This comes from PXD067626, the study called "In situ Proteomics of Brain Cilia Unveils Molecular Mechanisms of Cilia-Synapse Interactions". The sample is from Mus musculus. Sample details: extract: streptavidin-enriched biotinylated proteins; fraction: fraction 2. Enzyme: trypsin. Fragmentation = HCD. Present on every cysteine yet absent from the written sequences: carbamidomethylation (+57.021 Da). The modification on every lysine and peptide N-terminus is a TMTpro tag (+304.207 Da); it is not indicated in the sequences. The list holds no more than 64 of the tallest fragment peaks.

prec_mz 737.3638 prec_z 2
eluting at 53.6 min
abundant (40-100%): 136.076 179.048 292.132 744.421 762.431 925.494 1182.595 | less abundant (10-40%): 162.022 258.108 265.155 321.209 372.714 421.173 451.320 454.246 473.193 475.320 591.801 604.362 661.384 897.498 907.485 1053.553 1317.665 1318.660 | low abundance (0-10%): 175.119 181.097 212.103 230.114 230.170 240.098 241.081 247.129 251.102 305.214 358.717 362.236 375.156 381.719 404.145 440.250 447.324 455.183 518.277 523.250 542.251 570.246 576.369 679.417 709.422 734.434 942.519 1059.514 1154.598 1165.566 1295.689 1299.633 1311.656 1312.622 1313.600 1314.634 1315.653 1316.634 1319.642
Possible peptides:
1. GIEGTYQELC - 0.99
Modified residues: only the fixed ones
Molecular formula: C57[13C]7H101N13[15N]2O22S
Mass error: -0.8 ppm
Matched intensity: 70%
Cleavages seen: 9 of 9
Species: Mus musculus
Cleavage: one end was not made by the enzyme
Order not fixed by the main ion series: none
Fragment assignments: 179.048 (y1); 762.431 (b5); 136.076 (imm(Y)); 925.494 (b6); 1182.595 (b8); 292.132 (y2); 744.421 (b5-H2O); 1053.553 (b7); 604.362 (b3); 475.320 (b2); 258.108 (int. QE); 661.384 (b4); 907.485 (b6-H2O); 897.498 (a6); 421.173 (y3); 1295.689 (b9); 734.434 (a5); 240.098 (int. QE-H2O); 1154.598 (a8); 362.236 (b1); 576.369 (a3); 230.114 (int. QE-CO); 1165.566 (b8-NH3); 447.324 (a2); 305.214 (cleaved tag)